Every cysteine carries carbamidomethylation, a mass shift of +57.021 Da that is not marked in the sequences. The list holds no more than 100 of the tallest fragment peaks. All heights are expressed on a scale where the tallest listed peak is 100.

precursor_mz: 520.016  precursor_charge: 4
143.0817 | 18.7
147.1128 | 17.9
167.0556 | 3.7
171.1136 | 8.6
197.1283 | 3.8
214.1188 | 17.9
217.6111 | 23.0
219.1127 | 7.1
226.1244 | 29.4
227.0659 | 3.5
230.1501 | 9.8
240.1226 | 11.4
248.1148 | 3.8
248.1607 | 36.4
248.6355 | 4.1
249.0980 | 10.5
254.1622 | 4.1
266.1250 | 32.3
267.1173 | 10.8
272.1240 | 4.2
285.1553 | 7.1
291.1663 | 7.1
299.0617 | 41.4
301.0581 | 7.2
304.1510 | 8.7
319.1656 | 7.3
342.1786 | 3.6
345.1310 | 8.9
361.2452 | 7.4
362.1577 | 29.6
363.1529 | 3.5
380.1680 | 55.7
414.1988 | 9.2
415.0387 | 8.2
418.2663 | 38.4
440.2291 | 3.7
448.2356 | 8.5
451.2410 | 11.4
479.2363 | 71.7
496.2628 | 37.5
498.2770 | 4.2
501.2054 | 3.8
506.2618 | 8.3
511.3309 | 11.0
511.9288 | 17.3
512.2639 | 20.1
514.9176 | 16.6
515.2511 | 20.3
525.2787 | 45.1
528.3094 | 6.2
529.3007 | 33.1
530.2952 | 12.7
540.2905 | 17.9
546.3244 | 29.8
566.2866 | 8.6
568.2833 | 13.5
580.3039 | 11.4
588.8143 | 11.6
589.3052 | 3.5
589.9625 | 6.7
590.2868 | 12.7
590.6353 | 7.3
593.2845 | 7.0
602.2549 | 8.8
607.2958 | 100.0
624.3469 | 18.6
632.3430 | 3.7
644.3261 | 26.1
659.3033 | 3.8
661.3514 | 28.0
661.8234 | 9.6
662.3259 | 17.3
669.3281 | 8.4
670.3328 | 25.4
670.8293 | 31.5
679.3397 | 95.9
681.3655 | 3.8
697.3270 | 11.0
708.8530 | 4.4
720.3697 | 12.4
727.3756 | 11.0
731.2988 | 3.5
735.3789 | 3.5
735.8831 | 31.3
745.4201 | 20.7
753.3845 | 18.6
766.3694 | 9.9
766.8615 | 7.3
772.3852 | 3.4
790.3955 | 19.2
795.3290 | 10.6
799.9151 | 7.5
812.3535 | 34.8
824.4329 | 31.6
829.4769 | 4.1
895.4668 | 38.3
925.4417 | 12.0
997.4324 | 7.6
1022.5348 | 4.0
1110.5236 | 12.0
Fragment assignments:
147.1128 → y(1)+
248.1607 → y(2)+
361.2452 → y(3)+
418.2663 → y(4)+
546.3244 → y(5)+
661.3514 → y(6)+
790.3955 → y(7)+
679.3397 → y(12)++
735.8831 → y(13)++
799.9151 → y(14)++
266.1250 → b(2)+
380.1680 → b(3)+
479.2363 → b(4)+
240.1226 → b(4)++
607.2958 → b(5)+
304.1510 → b(5)++
580.3039 → b(10)++
644.3261 → b(11)++
708.8530 → b(12)++
766.3694 → b(13)++
230.1501 → y(2)-H2O+
528.3094 → y(5)-H2O+
529.3007 → y(5)-NH3+
772.3852 → y(7)-H2O+
670.3328 → y(12)-H2O++
670.8293 → y(12)-NH3++
248.1148 → b(2)-H2O+
249.0980 → b(2)-NH3+
362.1577 → b(3)-H2O+
451.2410 → a(4)+
171.1136 → int(GL)
214.1188 → int(NV)
254.1622 → int(PR)
342.1786 → int(QNV)
414.1988 → int(DQGL)
440.2291 → int(PREG)
568.2833 → int(PREGQ)
697.3270 → int(PREGQE)
Possible sequences: {"HQNVQLPREGQEDQGLTK": 0.90}
Chemical formula: C86H141N29O31
Backbone bonds with an ion: 13 of 17
Neutral mass: 2076.035 Da
Order not fixed by the main ion series: H1-Q2, P7-G10

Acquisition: Source species: Homo sapiens. The enzyme used for digestion was trypsin. Precursors were fragmented using HCD.